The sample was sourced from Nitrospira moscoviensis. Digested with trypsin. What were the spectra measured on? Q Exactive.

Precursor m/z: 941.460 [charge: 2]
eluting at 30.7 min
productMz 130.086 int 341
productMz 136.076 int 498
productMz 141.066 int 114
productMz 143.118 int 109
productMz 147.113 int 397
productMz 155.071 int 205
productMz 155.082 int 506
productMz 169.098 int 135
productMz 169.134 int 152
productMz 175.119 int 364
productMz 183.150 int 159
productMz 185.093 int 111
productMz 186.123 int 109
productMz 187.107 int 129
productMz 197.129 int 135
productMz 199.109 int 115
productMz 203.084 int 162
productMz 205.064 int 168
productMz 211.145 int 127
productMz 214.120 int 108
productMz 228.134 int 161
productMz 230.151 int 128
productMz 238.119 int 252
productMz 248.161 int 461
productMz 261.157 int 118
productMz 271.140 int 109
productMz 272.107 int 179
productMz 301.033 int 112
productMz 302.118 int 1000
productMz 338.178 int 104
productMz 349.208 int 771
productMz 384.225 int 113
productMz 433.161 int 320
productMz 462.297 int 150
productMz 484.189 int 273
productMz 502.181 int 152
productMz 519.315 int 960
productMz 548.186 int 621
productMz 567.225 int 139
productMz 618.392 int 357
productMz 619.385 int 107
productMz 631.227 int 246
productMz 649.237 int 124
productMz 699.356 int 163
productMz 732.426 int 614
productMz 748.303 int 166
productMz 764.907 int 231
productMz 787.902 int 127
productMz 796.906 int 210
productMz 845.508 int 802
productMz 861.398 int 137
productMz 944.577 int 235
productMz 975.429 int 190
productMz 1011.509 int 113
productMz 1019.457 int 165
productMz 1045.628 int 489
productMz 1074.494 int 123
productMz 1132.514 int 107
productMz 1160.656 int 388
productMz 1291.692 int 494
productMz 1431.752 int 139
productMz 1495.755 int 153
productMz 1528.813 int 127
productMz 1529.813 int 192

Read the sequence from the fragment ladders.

Charge 2+ and m/z 941.460 put the neutral mass of the precursor at 1880.905 Da.

y ions read from the C-terminal end; the starting point is water plus a proton (19.018):
y1 147.113: +128.095 = K
y2 248.161: +101.048 = T
y3 349.208: +101.047 = T
y4 462.297: +113.089 = L/I
y5 519.315: +57.018 = G
y6 618.392: +99.077 = V
y7 732.426: +114.034 = N
y8 845.508: +113.082 = L/I
y9 944.577: +99.069 = V
y10 1045.628: +101.051 = T
y11 1160.656: +115.028 = D
y12 1291.692: +131.036 = M
y14 1495.755: +204.063 = maybe C + T, or G + M(+15.99); order not shown
What remains between the final y ion and the whole peptide (MH+)? 386.16 = a gap, left open

The steps fix <386.16><204.063>MDTVLNVGLTTK, where a mass stands for residues that they leave open. Mass does not tell L from I, so L stands for either.

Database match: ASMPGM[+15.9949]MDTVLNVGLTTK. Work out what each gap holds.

386.16: ASMP, 386.162 by calculation
204.063: GM[+15.9949], 204.057 by calculation
Peptide mass: 1880.905 Da (calculated).

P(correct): 95%
Explained peaks: 130.086 is y1-NH3, 141.066 is b2-H2O, 147.113 is y1, 155.082 is internal PG, 186.123 is internal NV-CO, 205.064 is internal GM[+15.9949], 214.120 is internal NV, 228.134 is internal LN, 230.151 is y2-H2O, 248.161 is y2, 271.140 is internal NVG, 272.107 is b3-H2O, 302.118 is internal PGM[+15.9949], 349.208 is y3, 384.225 is internal LNVG, 433.161 is internal MPGM[+15.9949], 462.297 is y4, 519.315 is y5, 548.186 is internal PGM[+15.9949]MD, 618.392 is y6, 649.237 is internal PGM[+15.9949]MDT, 732.426 is y7, 764.907 is y15-CH4SO^2, 787.902 is y15-H2O^2, 796.906 is y15^2, 845.508 is y8, 944.577 is y9, 1045.628 is y10, 1160.656 is y11, 1291.692 is y12, 1431.752 is y14-CH4SO, 1495.755 is y14, 1528.813 is y15-CH4SO, 1529.813 is y15-CH4SO+i